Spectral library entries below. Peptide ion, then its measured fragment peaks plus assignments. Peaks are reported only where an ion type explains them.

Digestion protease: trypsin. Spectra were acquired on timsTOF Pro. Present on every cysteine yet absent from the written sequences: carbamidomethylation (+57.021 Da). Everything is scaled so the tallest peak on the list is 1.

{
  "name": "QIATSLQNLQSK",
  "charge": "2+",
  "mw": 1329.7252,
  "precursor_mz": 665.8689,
  "msms": [[1089.592,1.00,"y10"],[1071.562,0.07,"y10-H2O"],[1018.540,0.57,"y9"],[951.521,0.12,"b9-H2O"],[917.502,0.62,"y8"],[838.434,0.20,"b8-H2O"],[830.464,0.13,"y7"],[717.384,0.52,"y6"],[700.361,0.15,"y6-NH3"],[656.861,0.63,"parent-H2O 2+"],[596.331,0.08,"b6-H2O"],[589.326,0.29,"y5"],[571.320,0.08,"y5-H2O"],[501.267,0.11,"b5"],[475.275,0.10,"y4"],[459.253,0.09,"y8 2+"],[396.223,0.12,"b4-H2O"],[362.200,0.11,"y3"],[313.186,0.07,"b3"],[296.157,0.09,"b3-NH3"],[214.149,0.08,"a2"]]
}
Chance of being right: 99%